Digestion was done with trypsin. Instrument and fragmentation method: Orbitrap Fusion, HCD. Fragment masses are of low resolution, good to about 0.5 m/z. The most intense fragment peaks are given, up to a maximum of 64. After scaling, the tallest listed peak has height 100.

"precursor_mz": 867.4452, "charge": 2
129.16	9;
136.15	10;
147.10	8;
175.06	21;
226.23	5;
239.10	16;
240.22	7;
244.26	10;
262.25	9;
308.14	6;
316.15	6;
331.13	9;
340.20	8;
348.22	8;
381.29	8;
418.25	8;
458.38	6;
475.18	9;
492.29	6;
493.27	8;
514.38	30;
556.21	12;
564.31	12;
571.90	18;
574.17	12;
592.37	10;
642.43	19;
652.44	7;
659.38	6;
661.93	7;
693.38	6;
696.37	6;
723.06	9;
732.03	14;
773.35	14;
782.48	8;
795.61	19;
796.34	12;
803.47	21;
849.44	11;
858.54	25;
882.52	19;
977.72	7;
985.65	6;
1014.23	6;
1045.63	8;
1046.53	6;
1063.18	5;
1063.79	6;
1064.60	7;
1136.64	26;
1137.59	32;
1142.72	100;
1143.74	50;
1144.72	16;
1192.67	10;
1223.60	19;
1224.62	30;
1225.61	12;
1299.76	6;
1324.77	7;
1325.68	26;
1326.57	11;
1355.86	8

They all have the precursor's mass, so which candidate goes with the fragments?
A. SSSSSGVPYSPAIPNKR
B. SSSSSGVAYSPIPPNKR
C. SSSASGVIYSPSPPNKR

Which one? A, SSSSSGVPYSPAIPNKR.

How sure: very strong, 99%
Interpreted peaks:
  136.15 imm. Y
  147.10 a2
  175.06 b2 or y1
  244.26 b3-H2O
  262.25 b3
  331.13 b4-H2O
  418.25 b5-H2O
  475.18 b6-H2O
  493.27 b6
  514.38 y4
  564.31 a7
  571.90 y10++
  574.17 b7-H2O
  592.37 b7
  693.38 y13++
  795.61 y7
  858.54 precursor-H2O++
  882.52 y8
  1045.63 y9
  1046.53 y9 iso1
  1142.72 y10
  1143.74 y10 iso1
  1192.67 a13
  1224.62 y11-NH3
  1225.61 y11-NH3 iso1
  1299.76 b14-H2O